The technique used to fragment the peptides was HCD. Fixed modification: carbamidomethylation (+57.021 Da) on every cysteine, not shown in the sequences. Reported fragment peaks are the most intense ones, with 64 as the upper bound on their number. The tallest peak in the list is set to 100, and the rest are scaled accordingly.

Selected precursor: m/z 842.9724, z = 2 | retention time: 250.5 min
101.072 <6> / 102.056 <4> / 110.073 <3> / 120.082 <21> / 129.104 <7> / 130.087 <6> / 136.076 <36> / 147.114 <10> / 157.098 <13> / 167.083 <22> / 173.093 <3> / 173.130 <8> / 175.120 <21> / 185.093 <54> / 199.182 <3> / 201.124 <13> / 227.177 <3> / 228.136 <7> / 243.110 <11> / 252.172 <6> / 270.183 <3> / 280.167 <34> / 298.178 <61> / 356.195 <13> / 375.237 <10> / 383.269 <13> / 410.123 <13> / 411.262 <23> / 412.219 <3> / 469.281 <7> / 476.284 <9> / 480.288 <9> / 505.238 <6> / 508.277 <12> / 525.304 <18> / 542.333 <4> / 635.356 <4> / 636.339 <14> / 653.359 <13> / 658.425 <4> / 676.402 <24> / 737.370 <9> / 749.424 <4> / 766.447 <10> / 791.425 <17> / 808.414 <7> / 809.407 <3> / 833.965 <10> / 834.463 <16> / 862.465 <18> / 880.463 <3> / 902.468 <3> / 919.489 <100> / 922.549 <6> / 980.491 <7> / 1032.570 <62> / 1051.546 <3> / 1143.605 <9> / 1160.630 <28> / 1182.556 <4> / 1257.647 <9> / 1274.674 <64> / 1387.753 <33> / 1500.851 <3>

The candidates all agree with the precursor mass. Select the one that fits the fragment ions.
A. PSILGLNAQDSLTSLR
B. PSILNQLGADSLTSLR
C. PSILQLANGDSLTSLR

Option B, PSILNQLGADSLTSLR.

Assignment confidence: 99%
Fragment annotation:
- y9, 919.489
- y12, 1274.674
- y10, 1032.570
- b3, 298.178
- b2, 185.093
- b3-H2O, 280.167
- y13, 1387.753
- y11, 1160.630
- y6, 676.402
- b4, 411.262
- b2-H2O, 167.083
- y1, 175.120
- y8, 862.465
- b5, 525.304
- y7, 791.425
- prec-NH3^2, 834.463
- b6-NH3, 636.339
- internal-LNQ, 356.195
- b6, 653.359
- a2, 157.098
- a4, 383.269
- internal-SI, 201.124
- b5-NH3, 508.277
- internal-NQ, 243.110
- b7, 766.447
- prec-H2O^2, 833.965
- y3, 375.237
- y11-NH3, 1143.605
- y12-NH3, 1257.647
- y4, 476.284
- internal-SI-CO, 173.130
- internal-LN, 228.136
- internal-ILNQ, 469.281
- imm. Q, 101.072
- b7-NH3, 749.424
- b6-H2O, 635.356
- internal-IL, 227.177
- y14, 1500.851
- a3, 270.183
- y9-NH3, 902.468
- internal-IL-CO, 199.182